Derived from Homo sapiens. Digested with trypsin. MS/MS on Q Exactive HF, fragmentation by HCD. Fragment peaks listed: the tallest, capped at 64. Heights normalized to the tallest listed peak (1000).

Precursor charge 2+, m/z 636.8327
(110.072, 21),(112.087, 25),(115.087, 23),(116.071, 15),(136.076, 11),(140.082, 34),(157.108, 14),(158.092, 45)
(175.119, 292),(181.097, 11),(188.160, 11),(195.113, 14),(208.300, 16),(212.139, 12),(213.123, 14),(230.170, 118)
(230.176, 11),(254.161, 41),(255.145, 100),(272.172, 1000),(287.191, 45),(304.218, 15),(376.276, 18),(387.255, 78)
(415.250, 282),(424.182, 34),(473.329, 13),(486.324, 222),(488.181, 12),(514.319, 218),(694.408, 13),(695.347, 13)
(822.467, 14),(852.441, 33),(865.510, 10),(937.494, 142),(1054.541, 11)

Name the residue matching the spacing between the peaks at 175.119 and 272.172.
The gap is 97.053, which matches proline (P), residue mass 97.053.

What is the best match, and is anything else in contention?
[+229.1629]-GQVPM[+15.9949]QDPR
Confidence in the match: secure
Other possibilities: none

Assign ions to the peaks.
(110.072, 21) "?",(112.087, 25) "imm. R-NH3",(115.087, 23) "?",(116.071, 15) "?",(136.076, 11) "?",(140.082, 34) "?",(157.108, 14) "y1-H2O",(158.092, 45) "y1-NH3"
(175.119, 292) "y1",(181.097, 11) "?",(188.160, 11) "?",(195.113, 14) "?",(208.300, 16) "?",(212.139, 12) "?",(213.123, 14) "?",(230.170, 118) "whole tag"
(230.176, 11) "?",(254.161, 41) "y2-H2O",(255.145, 100) "y2-NH3",(272.172, 1000) "y2",(287.191, 45) "b1",(304.218, 15) "?",(376.276, 18) "?",(387.255, 78) "a2"
(415.250, 282) "b2",(424.182, 34) "?",(473.329, 13) "?",(486.324, 222) "a3",(488.181, 12) "internal PM[+15.9949]QD",(514.319, 218) "b3",(694.408, 13) "b5-CH4SO",(695.347, 13) "y6-CH4SO"
(822.467, 14) "b6-CH4SO",(852.441, 33) "?",(865.510, 10) "?",(937.494, 142) "b7-CH4SO",(1054.541, 11) "?"

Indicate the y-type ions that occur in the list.
y1 and y2.

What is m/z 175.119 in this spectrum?
That peak, m/z 175.119, is y1: the last residue (R), charge 1+.

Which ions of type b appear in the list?
b1, b2 and b3.